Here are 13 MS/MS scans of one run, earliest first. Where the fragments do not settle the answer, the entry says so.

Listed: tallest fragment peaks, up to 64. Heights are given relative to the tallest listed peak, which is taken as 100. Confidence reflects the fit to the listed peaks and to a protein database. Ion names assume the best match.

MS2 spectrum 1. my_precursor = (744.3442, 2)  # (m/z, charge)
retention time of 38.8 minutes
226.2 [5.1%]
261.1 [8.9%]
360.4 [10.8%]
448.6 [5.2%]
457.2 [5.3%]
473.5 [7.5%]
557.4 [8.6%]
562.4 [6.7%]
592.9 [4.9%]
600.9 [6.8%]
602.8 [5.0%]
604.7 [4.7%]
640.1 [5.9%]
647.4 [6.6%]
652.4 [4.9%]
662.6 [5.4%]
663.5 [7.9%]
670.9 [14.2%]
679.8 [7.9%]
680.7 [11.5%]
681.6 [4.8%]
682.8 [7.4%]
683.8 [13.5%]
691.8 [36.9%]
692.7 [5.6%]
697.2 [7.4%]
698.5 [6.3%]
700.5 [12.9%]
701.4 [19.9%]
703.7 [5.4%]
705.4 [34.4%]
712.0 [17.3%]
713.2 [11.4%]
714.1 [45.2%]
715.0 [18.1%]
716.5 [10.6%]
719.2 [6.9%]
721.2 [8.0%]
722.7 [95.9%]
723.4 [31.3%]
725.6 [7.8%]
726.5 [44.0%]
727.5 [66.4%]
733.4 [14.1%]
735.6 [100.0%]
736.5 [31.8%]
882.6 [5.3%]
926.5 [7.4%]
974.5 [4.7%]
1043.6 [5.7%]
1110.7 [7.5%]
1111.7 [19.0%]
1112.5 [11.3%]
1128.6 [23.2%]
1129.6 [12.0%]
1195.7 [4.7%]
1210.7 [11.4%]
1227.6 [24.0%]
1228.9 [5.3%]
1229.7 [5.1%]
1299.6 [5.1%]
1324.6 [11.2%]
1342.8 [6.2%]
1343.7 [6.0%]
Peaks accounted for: y2 (261.1), y3 (360.4), y4-H2O (457.2), y9^2+ (557.4), y5 (562.4), prec-H2O^2+ (735.6), b7 (926.5), b9 (1128.6), b9 iso1 (1129.6), b10-NH3 (1210.7), b10 (1227.6), b11-NH3 (1324.6)
Hits:
1) (carb)-TTERMTYSDVNK (0.85)

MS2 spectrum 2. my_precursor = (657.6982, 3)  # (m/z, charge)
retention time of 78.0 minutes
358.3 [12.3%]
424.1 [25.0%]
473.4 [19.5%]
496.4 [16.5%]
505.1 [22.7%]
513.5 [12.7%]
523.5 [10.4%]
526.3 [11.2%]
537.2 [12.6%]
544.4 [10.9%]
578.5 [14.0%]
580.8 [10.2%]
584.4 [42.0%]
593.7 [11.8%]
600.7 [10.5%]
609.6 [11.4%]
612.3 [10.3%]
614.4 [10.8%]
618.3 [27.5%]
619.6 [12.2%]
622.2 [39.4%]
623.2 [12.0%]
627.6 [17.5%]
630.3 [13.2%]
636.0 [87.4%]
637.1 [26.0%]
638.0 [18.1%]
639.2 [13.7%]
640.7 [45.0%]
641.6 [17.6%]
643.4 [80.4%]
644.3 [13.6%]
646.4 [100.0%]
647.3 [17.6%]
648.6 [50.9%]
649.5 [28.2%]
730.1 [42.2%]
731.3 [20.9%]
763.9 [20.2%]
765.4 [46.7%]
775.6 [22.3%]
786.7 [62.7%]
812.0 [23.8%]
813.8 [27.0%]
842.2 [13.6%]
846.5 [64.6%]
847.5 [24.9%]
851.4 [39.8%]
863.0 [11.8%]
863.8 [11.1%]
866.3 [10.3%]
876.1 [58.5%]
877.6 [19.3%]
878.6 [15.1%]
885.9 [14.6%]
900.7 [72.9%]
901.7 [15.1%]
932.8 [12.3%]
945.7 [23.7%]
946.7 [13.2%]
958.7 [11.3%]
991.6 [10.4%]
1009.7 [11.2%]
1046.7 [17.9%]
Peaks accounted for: y8^2+ (473.4), y10^2+ (580.8), b5 (584.4), y5 (618.3), y11^2+ (630.3), y13^2+ (730.1), y14^2+ (786.7), y7 (846.5), y7 iso1 (847.5), y15^2+ (851.4), y16^2+ (900.7), y8 (945.7), y8 iso1 (946.7), y9 (1046.7)
Hits:
1) K(carb)VEIAQVNTVDIEDVKK (0.55)
2) (carb)-KVEIAQVNTVDIEDVKK (0.35)

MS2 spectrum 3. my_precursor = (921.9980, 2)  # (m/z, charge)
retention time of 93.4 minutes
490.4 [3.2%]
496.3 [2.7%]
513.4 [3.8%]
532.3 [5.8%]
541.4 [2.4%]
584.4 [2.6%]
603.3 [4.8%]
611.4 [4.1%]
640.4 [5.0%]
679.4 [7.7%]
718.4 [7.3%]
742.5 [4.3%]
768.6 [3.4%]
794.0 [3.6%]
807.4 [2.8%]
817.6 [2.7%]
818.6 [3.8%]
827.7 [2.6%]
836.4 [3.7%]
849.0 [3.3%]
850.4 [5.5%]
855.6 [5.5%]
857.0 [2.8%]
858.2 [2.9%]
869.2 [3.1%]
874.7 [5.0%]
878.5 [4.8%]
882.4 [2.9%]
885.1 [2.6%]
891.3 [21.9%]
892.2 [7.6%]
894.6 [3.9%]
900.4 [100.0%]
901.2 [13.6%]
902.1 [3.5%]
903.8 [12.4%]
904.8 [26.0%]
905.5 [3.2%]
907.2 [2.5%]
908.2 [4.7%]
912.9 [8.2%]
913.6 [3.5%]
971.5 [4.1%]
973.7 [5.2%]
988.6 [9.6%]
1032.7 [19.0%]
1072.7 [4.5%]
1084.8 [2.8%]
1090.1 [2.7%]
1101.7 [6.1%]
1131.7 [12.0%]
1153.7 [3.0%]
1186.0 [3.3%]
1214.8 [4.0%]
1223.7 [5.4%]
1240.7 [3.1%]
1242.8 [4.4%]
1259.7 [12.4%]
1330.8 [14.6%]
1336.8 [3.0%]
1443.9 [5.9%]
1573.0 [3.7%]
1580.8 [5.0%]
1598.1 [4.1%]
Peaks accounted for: y4 (490.4), b4-NH3 (496.3), b4 (513.4), b5 (584.4), y5 (603.3), y6 (718.4), y7 (817.6), prec-H2O^2+ (912.9), y9 (1032.7), y10 (1131.7), b11-NH3 (1223.7), b11 (1240.7), y11 (1259.7), y12 (1330.8), b12-NH3 (1336.8), y13 (1443.9), y14 (1573.0)
Hits:
1) (carb)-KVEIAQVNTVDIEDVK (0.80)
2) K(carb)VEIAQVNTVDIEDVK (0.10)

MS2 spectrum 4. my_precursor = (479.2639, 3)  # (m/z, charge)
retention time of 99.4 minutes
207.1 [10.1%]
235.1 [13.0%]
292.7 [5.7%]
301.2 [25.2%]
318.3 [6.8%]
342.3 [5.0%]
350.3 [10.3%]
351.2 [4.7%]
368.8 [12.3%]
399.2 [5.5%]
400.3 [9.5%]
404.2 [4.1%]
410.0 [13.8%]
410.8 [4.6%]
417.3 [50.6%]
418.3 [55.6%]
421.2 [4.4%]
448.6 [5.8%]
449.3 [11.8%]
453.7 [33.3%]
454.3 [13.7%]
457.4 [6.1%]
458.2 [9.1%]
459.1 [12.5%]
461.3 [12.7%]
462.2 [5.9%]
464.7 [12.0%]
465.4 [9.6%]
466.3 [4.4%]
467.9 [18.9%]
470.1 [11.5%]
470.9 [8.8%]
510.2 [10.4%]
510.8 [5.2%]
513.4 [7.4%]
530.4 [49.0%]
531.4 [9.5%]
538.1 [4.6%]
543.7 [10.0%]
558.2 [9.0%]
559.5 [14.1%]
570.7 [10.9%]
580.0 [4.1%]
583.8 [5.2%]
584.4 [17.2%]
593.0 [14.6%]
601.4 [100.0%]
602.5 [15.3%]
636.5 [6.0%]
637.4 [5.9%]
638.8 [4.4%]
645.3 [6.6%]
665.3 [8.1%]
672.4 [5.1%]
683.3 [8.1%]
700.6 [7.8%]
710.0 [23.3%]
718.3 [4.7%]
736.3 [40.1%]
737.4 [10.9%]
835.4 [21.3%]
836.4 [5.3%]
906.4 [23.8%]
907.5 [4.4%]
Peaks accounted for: a2 (207.1), b2 (235.1), y2 (318.3), b7^2+ (368.8), y3-NH3 (400.3), y3 (417.3), b8^2+ (418.3), a4 (421.2), b4 (449.3), b9^2+ (453.7), b10^2+ (510.2), y4-NH3 (513.4), y4 (530.4), y4 iso1 (531.4), y5-NH3 (584.4), y5 (601.4), y5 iso1 (602.5), b12^2+ (645.3), b6 (665.3), y6 (700.6), b7-H2O (718.3), b7 (736.3), b7 iso1 (737.4), b8 (835.4), b8 iso1 (836.4), b9 (906.4), b9 iso1 (907.5)
Hits:
1) AYDVSEAVALVK(carb)K (0.90)

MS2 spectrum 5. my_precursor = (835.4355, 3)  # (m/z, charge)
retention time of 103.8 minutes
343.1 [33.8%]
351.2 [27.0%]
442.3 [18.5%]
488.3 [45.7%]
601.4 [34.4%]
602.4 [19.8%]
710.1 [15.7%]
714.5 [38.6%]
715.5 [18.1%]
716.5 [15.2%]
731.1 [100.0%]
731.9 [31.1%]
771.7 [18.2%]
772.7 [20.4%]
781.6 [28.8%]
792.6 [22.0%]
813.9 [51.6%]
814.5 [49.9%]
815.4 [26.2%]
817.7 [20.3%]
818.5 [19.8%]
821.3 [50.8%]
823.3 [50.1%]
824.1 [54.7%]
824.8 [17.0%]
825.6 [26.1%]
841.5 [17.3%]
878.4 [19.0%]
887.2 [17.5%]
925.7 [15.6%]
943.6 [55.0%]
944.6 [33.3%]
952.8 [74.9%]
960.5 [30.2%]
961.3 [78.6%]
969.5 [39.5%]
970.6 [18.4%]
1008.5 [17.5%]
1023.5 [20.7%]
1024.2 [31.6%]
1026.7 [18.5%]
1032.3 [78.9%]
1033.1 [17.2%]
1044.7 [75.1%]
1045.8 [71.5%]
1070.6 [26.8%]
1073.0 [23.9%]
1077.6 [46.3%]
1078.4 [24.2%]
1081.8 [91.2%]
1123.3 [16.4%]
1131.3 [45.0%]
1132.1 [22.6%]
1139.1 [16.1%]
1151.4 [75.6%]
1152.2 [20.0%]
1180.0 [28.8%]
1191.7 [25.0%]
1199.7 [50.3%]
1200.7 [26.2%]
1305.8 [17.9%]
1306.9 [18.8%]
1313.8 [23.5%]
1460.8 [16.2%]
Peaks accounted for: b3 (343.1), y3 (351.2), b4 (442.3), y4 (488.3), y5 (601.4), y6 (714.5), y6 iso1 (715.5), b13^2+ (731.1), b14^2+ (781.6), y7-NH3 (825.6), b8 (841.5), y16^2+ (925.7), y8 (943.6), y8 iso1 (944.6), b17^2+ (952.8), b9 (969.5), b9 iso1 (970.6), y18^2+ (1032.3), y9 (1044.7), b10 (1070.6), b19^2+ (1077.6), y19^2+ (1081.8), y20^2+ (1131.3), b20^2+ (1151.4), b21^2+ (1180.0), y10 (1191.7), b11 (1199.7), b11 iso1 (1200.7), y11 (1305.8), b12 (1313.8), b13 (1460.8)
Hits:
1) (carb)-TVVVGRGEQTENFTTQIIHFGK (0.90)

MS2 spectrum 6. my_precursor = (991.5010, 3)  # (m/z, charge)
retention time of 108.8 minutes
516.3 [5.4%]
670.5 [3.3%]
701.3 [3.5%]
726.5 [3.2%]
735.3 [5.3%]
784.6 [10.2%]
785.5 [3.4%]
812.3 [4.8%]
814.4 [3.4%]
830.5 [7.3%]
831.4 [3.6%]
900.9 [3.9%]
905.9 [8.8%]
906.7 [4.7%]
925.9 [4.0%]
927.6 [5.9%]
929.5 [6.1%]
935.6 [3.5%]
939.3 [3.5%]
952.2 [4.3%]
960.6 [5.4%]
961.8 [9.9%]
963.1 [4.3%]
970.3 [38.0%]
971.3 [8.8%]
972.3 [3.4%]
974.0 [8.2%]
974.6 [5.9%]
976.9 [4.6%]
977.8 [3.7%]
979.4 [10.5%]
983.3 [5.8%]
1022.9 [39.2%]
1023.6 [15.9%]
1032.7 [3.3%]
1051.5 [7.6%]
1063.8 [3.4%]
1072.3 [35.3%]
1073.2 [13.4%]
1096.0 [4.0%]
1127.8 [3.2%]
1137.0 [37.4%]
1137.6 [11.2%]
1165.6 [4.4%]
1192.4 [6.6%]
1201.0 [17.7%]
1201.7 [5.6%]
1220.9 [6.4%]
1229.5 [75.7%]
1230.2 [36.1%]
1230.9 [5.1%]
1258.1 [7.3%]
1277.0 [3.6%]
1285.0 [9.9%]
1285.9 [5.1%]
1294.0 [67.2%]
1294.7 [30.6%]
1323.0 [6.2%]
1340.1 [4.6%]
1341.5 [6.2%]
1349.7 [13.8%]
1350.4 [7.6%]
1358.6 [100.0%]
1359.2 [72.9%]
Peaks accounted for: b4 (516.3), y13^2+ (670.5), b6 (701.3), y15^2+ (784.6), b7 (830.5), b7 iso1 (831.4), y17^2+ or y25^3+ (905.9), b8 (929.5), y18^2+ (979.4), y19^2+ (1022.9), y20^2+ (1072.3), y21^2+ (1137.0), y22^2+ or b22^2+ (1201.0), y23^2+ (1229.5), b23^2+ (1258.1), y24-H2O^2+ or y24-NH3^2+ (1285.0), y24^2+ (1294.0), y25^2+ (1358.6)
Hits:
1) (cam)-SLEEGQEVSFEIVEGNRGPQASNVVKL (0.65)

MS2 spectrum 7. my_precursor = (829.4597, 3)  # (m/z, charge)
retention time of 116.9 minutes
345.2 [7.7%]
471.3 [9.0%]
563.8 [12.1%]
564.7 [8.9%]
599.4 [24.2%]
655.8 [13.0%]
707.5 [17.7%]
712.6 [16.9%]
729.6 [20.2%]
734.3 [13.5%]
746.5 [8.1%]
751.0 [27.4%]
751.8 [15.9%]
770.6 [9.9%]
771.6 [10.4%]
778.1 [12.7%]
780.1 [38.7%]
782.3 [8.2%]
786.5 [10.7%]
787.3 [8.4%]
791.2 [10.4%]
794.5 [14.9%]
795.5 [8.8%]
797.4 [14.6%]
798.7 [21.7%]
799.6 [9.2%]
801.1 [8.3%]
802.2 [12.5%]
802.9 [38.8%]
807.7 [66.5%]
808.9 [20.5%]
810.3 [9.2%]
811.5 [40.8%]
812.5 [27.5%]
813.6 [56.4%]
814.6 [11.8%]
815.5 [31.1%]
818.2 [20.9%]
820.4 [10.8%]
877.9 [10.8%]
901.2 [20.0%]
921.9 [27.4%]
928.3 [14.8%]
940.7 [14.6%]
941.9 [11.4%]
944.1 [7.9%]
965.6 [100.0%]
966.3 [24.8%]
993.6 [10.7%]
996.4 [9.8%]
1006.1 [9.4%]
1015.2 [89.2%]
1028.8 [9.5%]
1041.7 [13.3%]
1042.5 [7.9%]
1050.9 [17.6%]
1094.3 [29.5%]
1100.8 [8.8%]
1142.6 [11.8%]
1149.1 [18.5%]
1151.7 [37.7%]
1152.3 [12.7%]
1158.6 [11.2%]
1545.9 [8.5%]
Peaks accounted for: nothing assigned
Hits: no reliable match

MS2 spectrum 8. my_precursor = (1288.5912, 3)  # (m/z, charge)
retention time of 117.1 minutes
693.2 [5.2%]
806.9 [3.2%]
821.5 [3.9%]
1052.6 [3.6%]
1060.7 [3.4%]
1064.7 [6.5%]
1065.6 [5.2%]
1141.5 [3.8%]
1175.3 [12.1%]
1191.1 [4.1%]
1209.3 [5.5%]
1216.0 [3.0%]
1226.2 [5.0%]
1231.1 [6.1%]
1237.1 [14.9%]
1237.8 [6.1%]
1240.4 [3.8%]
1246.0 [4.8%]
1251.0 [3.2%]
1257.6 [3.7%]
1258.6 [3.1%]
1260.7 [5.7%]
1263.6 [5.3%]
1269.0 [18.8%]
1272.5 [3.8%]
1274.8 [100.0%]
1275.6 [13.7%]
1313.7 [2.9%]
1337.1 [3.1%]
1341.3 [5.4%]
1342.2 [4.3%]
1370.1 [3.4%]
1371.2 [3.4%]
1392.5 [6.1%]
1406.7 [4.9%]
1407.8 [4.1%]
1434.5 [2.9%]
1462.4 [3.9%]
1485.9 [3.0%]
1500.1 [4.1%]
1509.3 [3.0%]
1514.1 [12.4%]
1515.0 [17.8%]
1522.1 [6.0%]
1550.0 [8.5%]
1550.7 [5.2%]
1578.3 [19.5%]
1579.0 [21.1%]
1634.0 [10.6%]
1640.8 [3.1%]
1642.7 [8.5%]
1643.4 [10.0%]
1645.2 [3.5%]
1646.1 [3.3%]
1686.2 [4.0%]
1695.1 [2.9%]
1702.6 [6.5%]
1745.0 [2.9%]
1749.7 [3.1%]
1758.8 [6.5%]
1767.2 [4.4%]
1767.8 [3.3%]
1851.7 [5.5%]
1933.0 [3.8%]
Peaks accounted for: y10 (1064.7), y10 iso1 (1065.6), b21^2+ (1237.1), y12-H2O (1260.7), y26^2+ (1514.1), y29^2+ (1642.7)
Hits:
1) (carb)-IGETHEGASQMDWMEQEQERGITITSAATTAQWK (0.20)
2) IGETHEGASQMDWMEQEQERGITITSAATTAQWK(carb) (0.05)

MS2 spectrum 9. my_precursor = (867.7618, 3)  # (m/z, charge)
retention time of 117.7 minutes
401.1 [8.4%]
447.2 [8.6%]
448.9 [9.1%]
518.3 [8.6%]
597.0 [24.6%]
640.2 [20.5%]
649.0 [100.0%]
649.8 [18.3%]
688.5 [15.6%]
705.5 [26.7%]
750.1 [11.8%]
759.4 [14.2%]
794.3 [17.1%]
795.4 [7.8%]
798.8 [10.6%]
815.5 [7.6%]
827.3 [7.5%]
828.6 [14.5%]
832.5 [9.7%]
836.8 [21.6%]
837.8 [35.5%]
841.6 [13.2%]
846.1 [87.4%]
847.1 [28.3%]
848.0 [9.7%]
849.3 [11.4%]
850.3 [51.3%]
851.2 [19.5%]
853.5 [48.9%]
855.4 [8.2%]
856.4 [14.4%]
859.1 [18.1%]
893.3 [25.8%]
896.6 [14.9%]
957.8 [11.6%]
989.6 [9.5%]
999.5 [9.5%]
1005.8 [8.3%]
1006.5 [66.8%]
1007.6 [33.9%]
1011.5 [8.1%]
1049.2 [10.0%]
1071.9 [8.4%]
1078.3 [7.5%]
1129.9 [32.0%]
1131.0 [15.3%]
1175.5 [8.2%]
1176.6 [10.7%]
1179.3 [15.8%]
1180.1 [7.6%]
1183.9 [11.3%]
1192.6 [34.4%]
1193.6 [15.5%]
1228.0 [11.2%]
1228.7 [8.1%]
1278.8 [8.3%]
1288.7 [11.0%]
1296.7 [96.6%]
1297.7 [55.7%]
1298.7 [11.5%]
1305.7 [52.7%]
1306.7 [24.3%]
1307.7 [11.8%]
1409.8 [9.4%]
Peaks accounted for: y4 or b7^2+ (447.2), y9^2+ (448.9), y5 (518.3), b9^2+ (597.0), y13^2+ (649.0), y7 (688.5), y14^2+ (705.5), y8 (759.4), b6 (794.3), b6 iso1 (795.4), y15^2+ (798.8), y16-H2O^2+ (846.1), b14^2+ (853.5), b7 (893.3), y9 (896.6), b16^2+ (957.8), b8 (1006.5), b8 iso1 (1007.6), y10 (1011.5), b19^2+ (1078.3), b9-NH3 (1175.5), b9 or b21^2+ (1192.6), b22^2+ (1228.0), y13 (1296.7), y13 iso1 (1297.7), b10 (1305.7), b10 iso1 (1306.7), y14 (1409.8)
Hits:
1) (carb)-RMQGYDVLWLPGMDHAGIATQAK (0.65)

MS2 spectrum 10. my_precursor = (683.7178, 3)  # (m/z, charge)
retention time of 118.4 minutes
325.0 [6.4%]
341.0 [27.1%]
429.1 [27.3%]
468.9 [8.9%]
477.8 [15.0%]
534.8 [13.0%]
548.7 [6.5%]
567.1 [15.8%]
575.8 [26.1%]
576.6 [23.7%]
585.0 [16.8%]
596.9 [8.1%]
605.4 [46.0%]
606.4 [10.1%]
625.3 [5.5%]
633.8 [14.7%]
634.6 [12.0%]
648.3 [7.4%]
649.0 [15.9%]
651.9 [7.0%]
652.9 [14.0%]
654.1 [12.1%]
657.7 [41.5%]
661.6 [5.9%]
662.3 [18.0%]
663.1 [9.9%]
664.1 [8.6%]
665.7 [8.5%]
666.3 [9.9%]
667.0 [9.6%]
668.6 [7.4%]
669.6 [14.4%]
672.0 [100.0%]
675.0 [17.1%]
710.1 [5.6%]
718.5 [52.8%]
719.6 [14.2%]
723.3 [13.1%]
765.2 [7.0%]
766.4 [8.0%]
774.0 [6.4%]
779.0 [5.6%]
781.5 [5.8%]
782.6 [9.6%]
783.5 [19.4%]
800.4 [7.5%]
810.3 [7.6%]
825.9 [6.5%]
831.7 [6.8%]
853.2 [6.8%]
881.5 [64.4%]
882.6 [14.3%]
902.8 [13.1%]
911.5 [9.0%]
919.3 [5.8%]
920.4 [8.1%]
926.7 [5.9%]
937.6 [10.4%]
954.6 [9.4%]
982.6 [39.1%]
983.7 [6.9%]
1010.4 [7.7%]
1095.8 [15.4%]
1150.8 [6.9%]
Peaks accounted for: b9-H2O^2+ (468.9), b9^2+ (477.8), b11-H2O^2+ (575.8), b11^2+ (585.0), y5 (605.4), y5 iso1 (606.4), y10^2+ (633.8), b12-H2O^2+ (657.7), b12^2+ (666.3), y12-H2O^2+ (710.1), y6 (718.5), y6 iso1 (719.6), b13^2+ (723.3), b8-NH3 (766.4), y13-H2O^2+ (774.0), b8 (783.5), y14-H2O^2+ (831.7), b15^2+ (853.2), y7 (881.5), y7 iso1 (882.6), b16^2+ or y16-H2O^2+ (902.8), y16^2+ (911.5), b9 (954.6), y8 (982.6), y8 iso1 (983.7), y9 (1095.8)
Hits:
1) QVAADQGIK(carb)LTYLPYVVK (0.90)

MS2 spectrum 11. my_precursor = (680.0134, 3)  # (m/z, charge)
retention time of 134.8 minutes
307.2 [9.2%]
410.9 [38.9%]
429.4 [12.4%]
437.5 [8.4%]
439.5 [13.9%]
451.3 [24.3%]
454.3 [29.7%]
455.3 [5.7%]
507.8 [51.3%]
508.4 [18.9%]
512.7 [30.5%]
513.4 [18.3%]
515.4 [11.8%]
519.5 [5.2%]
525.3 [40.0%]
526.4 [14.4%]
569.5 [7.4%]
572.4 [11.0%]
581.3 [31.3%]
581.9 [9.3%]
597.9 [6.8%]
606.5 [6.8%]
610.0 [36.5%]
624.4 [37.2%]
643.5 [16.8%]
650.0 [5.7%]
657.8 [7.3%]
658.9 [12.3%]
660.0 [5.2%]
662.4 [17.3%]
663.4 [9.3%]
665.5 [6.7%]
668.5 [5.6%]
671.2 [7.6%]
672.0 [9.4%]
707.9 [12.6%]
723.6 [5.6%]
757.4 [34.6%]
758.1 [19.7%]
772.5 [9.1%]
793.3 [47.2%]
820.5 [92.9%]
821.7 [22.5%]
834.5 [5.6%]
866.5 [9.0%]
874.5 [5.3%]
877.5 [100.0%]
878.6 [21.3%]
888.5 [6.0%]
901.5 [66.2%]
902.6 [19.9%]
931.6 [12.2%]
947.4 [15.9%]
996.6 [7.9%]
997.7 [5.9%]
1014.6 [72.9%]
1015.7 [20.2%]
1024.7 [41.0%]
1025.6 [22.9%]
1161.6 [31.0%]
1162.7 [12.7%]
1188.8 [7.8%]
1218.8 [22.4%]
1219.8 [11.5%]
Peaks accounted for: y2 (307.2), y7^2+ (410.9), y8^2+ (439.5), b7^2+ (451.3), y3 (454.3), y3 iso1 (455.3), b8^2+ (507.8), y9^2+ (512.7), b4 (515.4), y4 (525.3), y4 iso1 (526.4), y10^2+ (569.5), b9-H2O^2+ (572.4), b9^2+ (581.3), y5-H2O (606.5), b10^2+ (610.0), y5 (624.4), b5 (643.5), b12^2+ (707.9), y6 (723.6), b13^2+ (757.4), b6 (772.5), b14^2+ (793.3), y7 (820.5), y7 iso1 (821.7), b15^2+ (866.5), y8 (877.5), y8 iso1 (878.6), b7 (901.5), b7 iso1 (902.6), b8-H2O (996.6), b8-H2O iso1 (997.7), b8 (1014.6), b8 iso1 (1015.7), y9 (1024.7), y9 iso1 (1025.6), b9 (1161.6), b9 iso1 (1162.7), b10 (1218.8), b10 iso1 (1219.8)
Hits:
1) (carb)-ARLMQEEIFGPVVAFC(cam)K (0.55)

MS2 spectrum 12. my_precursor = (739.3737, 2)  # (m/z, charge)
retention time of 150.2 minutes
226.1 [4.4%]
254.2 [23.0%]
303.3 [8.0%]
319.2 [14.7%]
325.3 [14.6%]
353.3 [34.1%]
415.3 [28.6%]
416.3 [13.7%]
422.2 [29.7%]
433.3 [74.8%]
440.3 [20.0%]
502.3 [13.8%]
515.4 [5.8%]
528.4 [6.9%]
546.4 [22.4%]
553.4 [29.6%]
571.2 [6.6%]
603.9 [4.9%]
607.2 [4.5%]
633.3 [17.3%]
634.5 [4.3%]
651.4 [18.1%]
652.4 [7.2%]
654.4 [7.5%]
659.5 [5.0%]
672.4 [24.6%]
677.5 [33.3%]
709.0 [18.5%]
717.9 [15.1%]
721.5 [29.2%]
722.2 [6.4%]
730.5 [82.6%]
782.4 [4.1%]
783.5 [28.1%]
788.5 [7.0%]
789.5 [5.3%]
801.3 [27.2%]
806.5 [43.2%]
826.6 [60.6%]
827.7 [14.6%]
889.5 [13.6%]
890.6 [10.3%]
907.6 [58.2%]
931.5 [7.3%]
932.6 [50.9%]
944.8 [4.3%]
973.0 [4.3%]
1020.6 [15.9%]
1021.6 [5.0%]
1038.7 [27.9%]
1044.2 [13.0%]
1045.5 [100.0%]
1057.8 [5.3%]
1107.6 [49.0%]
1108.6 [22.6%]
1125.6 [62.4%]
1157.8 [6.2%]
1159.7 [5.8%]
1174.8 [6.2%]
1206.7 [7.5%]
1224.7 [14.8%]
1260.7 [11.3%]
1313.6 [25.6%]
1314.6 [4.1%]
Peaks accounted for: a2 (226.1), b2 (254.2), y3 (319.2), a3 (325.3), b3 (353.3), y4-H2O (415.3), b4-H2O (422.2), y4 (433.3), b4 (440.3), y5-H2O (528.4), y5 (546.4), b5-H2O (553.4), y11-H2O^2+ (603.9), b6-H2O (654.4), y6-H2O (659.5), b6 (672.4), y6 (677.5), prec-H2O^2+ (730.5), b7-H2O (783.5), y7-H2O (788.5), y7 (806.5), y8-H2O (889.5), y8 (907.6), b8 (932.6), y9-H2O (1020.6), y9 (1038.7), b9 (1045.5), y10 (1125.6), b10 (1159.7), y11-H2O (1206.7), y11 (1224.7), b11 (1260.7)
Hits:
1) (carb)-PLVSMTEMLNTAK (0.90)

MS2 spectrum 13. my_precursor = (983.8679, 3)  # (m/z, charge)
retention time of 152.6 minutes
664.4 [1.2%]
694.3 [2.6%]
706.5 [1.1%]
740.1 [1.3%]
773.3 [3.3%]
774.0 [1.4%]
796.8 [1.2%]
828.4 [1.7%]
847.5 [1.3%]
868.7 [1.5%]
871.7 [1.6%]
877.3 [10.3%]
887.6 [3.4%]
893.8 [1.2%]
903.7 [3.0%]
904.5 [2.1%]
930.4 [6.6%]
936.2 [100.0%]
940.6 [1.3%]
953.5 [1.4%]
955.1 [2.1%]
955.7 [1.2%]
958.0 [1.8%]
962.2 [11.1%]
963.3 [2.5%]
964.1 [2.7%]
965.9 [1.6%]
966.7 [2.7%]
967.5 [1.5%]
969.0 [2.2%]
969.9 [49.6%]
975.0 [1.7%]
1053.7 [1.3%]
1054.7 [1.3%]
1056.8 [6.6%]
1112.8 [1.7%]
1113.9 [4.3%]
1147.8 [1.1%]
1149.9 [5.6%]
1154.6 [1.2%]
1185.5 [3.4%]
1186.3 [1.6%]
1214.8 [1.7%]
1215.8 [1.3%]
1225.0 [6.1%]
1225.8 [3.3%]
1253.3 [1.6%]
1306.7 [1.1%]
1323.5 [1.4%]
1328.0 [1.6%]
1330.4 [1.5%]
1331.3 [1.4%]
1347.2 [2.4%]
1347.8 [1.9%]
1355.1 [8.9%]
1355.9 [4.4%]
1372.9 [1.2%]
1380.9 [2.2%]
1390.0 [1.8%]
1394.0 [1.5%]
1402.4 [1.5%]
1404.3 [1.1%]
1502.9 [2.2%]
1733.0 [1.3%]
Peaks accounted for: y17^2+ (877.3), y26^3+ (903.7), y27^3+ (936.2), y22^2+ (1149.9), y23^2+ (1185.5), y26^2+ (1355.1)
Hits:
1) (carb)-TPPELAADIMDRGIVLTGGGALLRNLDK (0.35)

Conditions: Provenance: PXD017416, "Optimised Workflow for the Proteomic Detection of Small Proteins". This one is from Bacillus subtilis subsp. subtilis str. 168. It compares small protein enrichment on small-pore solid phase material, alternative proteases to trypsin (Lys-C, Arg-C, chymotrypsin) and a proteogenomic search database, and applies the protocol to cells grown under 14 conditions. Sample conditions: strain: 168 trp+; material: cells; extract: Lys-C digest; method: LTQ Orbitrap Elite, CID. The digest was prepared with trypsin. For these spectra the fragmentation method was CID. Low-resolution MS/MS; allow 0.5 m/z on fragment masses.